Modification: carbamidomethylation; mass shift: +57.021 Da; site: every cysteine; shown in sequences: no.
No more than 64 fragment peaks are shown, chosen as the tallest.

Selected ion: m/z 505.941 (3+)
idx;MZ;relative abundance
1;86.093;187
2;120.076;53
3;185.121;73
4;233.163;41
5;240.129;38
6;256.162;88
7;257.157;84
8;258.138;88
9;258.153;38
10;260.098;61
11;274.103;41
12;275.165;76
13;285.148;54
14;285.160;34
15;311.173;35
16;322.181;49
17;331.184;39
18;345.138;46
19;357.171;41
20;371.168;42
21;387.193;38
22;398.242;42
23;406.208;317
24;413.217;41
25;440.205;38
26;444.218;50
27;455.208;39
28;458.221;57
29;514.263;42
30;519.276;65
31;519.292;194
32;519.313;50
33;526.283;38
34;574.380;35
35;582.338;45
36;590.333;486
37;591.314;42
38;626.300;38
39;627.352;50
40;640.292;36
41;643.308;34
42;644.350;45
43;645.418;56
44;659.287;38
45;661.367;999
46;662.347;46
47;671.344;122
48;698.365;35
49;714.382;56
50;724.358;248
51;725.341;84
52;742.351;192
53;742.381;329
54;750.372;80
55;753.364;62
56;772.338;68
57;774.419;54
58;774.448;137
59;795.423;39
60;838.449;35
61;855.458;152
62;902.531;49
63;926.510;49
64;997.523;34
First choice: VGQLSEGAIAAIMQK [confident]
Elemental formula: C65H114N18O21S | Explained intensity: 59% | Backbone bonds with an ion: 8 of 14 | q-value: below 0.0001 | Protein: Replication protein A 70 kDa DNA-binding subunit (RPA1, P27694) | Protein positions: 2-16 | Protein's organism: Homo sapiens | Stretches of unproven order: V1-Q3, S5-G7, M13-K15
Fragment matches: 257.157 is a3, 274.103 is internal-SEG, 285.160 is b3, 331.184 is y6^2+, 345.138 is internal-SEGA, 398.242 is b4, 406.208 is y3, 519.292 is y4, 590.333 is y5, 644.350 is y6-17, 661.367 is y6, 671.344 is b7, 714.382 is a8, 724.358 is b8-18, 725.341 is b8-17, 742.381 is b8, 774.448 is y7, 855.458 is b9, 926.510 is b10, 997.523 is b11

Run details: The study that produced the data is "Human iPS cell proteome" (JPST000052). The sample analysed here came from Homo sapiens. Sample details: strain: 201B7 (induced pluripotent stem cell line); material: cells. Protease: trypsin. Measured on TripleTOF 5600.